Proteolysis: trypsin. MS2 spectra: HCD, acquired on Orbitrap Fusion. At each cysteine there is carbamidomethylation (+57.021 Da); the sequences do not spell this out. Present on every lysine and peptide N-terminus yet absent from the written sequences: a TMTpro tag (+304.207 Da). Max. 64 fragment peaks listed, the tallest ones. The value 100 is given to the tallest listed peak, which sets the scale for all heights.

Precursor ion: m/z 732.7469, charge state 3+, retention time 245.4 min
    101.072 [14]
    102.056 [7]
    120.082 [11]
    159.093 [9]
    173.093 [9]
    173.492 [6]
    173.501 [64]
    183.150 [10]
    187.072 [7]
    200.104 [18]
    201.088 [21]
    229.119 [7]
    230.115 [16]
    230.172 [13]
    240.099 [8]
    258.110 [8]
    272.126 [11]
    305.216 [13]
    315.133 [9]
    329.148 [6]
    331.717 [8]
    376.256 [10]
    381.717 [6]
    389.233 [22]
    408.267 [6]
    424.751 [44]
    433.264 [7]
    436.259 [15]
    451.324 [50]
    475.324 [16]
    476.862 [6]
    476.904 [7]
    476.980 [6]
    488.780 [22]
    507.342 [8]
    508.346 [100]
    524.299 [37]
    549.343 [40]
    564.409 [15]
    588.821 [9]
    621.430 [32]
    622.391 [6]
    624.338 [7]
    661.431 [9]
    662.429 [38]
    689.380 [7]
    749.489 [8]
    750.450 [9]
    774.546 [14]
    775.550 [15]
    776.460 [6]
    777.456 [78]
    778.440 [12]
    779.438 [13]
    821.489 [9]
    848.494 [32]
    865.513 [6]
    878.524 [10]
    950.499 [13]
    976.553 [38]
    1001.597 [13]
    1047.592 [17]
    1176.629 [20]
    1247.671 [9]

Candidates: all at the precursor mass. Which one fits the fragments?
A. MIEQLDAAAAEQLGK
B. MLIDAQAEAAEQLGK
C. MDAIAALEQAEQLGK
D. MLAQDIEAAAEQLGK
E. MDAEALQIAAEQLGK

Answer: B

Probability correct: 0.99
Fragment annotation:
y1	451.324
y2	508.346
y3	621.430
y4	749.489
b1	436.259
b2	549.343
b3	662.429
b4	777.456
b5	848.494
b6	976.553
b7	1047.592
b8	1176.629
b9	1247.671
a1	408.267
int(AE-CO)	173.093
int(DA)	187.072
int(AQ)	200.104
int(AE)	201.088
int(ID)	229.119
int(EQ-CO)	230.115
int(EQ-H2O)	240.099
int(EQ)	258.110
int(AEA)	272.126
int(DAQ)	315.133
int(QAE)	329.148
imm(Q)	101.072
imm(E)	102.056
whole tag	305.216